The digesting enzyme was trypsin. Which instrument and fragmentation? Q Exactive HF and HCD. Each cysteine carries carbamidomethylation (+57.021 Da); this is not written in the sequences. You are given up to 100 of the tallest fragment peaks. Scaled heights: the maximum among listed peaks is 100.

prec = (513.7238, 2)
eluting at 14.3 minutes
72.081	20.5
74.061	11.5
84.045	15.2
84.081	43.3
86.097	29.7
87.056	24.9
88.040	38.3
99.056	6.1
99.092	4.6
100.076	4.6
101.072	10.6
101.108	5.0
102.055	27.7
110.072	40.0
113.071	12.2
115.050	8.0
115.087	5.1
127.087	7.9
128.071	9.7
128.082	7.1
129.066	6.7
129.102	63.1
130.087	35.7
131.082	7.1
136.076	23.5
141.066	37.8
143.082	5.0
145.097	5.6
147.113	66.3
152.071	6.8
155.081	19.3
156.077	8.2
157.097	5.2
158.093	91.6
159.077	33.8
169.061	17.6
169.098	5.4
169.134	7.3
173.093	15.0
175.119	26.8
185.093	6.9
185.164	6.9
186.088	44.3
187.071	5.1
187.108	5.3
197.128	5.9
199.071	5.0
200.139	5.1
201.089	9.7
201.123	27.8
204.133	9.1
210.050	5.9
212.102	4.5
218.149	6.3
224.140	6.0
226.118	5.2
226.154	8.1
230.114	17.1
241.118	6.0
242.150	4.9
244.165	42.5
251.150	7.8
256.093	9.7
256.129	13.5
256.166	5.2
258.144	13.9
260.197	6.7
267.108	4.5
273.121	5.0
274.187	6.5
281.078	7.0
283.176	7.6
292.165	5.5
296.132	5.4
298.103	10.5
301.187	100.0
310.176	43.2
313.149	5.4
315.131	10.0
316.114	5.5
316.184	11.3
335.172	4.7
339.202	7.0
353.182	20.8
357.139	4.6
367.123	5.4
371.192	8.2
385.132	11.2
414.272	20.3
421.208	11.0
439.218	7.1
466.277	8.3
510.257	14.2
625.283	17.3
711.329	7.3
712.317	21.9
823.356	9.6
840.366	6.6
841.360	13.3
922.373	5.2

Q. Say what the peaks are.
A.
147.113: y1
310.176: y2
439.218: y3
510.257: y4
625.283: y5
313.149: y5++
712.317: y6
841.360: y7
186.088: b2
315.131: b3
129.102: y1-H2O
130.087: y1-NH3
292.165: y2-H2O
421.208: y3-H2O
169.061: b2-NH3
298.103: b3-NH3
385.132: b4-NH3
87.056: a1
158.093: a2
316.114: N[Deamidated]AE internal
84.045: immonium E-H2O
84.081: immonium K-NH3
101.108: immonium K
102.055: immonium E
136.076: immonium Y

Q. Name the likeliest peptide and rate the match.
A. NAESN[Deamidated]AEYK
Certainty: near certain, 99%

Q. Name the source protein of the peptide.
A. Large ribosomal subunit protein uL22 (rpl-17, Q9BL19, Caenorhabditis elegans), residues 99 to 107.

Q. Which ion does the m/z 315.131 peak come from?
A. The ion observed at m/z 315.131 is b3. It represents the first 3 residues (NAE), charge 1+.

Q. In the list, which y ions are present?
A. y1, y2, y3, y4, y5, y6 and y7.